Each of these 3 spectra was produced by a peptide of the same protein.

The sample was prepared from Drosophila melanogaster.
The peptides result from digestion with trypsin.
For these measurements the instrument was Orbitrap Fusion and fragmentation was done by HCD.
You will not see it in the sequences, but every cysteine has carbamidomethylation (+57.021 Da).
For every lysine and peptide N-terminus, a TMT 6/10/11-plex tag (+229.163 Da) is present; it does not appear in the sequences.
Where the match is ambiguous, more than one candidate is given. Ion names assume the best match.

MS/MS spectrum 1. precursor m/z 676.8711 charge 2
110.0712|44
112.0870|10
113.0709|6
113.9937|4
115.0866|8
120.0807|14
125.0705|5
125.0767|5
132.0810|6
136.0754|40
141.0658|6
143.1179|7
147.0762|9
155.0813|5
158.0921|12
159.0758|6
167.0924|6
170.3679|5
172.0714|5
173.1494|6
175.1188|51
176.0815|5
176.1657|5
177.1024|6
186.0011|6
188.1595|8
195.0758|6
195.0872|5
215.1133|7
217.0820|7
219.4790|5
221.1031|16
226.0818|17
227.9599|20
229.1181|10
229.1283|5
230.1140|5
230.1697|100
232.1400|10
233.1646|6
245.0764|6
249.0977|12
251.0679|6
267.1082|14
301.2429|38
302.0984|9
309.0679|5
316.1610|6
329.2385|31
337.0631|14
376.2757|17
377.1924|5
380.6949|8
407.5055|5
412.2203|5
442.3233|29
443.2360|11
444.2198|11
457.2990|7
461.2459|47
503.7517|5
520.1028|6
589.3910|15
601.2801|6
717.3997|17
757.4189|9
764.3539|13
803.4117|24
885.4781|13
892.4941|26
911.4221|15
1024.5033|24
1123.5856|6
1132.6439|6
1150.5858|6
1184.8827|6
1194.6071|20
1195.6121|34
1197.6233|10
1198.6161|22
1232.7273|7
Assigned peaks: {"175.1188": "y1 +R", "232.1400": "y2 +G", "461.2459": "y4 +QT", "764.3539": "y7 +STD", "911.4221": "y8 +F", "1024.5033": "y9 +L", "329.2385": "b1 +V", "442.3233": "b2 +L", "589.3910": "b3 +F", "892.4941": "b6 +STD", "158.0921": "y1-NH3", "215.1133": "y2-NH3", "316.1610": "y3-NH3", "443.2360": "y4-H2O", "444.2198": "y4-NH3", "503.7517": "y9-H2O²⁺", "301.2429": "a1", "112.0870": "immonium R-NH3", "120.0807": "immonium F", "230.1697": "whole tag"}
Candidate: VLFSTDQTGR
Assignment confidence: 99%

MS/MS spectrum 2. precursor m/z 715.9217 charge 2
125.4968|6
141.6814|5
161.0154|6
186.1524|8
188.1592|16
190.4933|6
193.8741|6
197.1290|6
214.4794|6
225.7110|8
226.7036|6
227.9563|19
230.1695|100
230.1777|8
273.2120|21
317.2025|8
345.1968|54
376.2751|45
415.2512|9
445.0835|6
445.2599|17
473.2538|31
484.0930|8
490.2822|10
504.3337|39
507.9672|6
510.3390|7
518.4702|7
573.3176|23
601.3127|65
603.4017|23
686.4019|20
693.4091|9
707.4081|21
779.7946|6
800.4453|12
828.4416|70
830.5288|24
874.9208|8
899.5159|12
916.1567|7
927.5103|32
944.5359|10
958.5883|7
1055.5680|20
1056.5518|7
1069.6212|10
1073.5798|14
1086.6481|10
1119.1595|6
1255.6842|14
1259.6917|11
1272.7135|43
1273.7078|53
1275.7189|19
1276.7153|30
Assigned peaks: {"376.2751": "y1 +K", "504.3337": "y2 +Q", "603.4017": "y3 +V", "830.5288": "y5 +LN", "958.5883": "y6 +Q", "1086.6481": "y7 +Q", "345.1968": "b1 +D", "473.2538": "b2 +Q", "601.3127": "b3 +Q", "828.4416": "b5 +LN", "927.5103": "b6 +V", "1055.5680": "b7 +Q", "1069.6212": "y7-NH3", "317.2025": "a1", "445.2599": "a2", "573.3176": "a3", "800.4453": "a5", "899.5159": "a6", "707.4081": "parent-NH3²⁺", "230.1695": "whole tag"}
Candidate: DQQLNVQK
Assignment confidence: 99%

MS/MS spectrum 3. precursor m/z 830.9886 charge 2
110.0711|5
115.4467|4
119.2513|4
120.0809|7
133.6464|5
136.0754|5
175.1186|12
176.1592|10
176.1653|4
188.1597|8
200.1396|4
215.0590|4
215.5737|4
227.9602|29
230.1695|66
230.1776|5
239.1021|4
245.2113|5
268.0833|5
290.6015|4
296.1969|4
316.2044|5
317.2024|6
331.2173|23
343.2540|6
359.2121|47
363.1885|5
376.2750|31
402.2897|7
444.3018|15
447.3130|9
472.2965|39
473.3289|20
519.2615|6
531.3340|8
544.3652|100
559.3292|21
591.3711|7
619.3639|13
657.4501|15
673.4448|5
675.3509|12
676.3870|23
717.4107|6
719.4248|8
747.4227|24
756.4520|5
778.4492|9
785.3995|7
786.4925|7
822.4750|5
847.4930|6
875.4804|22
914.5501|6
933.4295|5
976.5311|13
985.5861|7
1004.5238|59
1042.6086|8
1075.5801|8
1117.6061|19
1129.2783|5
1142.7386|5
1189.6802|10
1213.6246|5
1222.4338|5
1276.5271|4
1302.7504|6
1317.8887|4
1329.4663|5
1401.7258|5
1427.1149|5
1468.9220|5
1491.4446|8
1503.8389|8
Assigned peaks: {"376.2750": "y1 +K", "447.3130": "y2 +A", "544.3652": "y3 +P", "657.4501": "y4 +I", "786.4925": "y5 +E", "914.5501": "y6 +Q", "985.5861": "y7 +A", "1042.6086": "y8 +G", "1189.6802": "y9 +F", "1302.7504": "y10 +I", "359.2121": "b1 +E", "472.2965": "b2 +I", "619.3639": "b3 +F", "676.3870": "b4 +G", "747.4227": "b5 +A", "875.4804": "b6 +Q", "1004.5238": "b7 +E", "1117.6061": "b8 +I", "331.2173": "a1", "444.3018": "a2", "591.3711": "a3", "719.4248": "a5", "976.5311": "a7", "822.4750": "parent-NH3²⁺", "120.0809": "immonium F", "230.1695": "whole tag"}
Candidate: EIFGAQEIPAK
Assignment confidence: 99%

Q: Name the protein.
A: Condensin complex subunit 1 (Cap-D2, Q9VAJ1).

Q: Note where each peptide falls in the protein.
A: EIFGAQEIPAK (30-40), DQQLNVQK (144-151), VLFSTDQTGR (665-674).

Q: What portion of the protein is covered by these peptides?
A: 29/1380 residues (2%).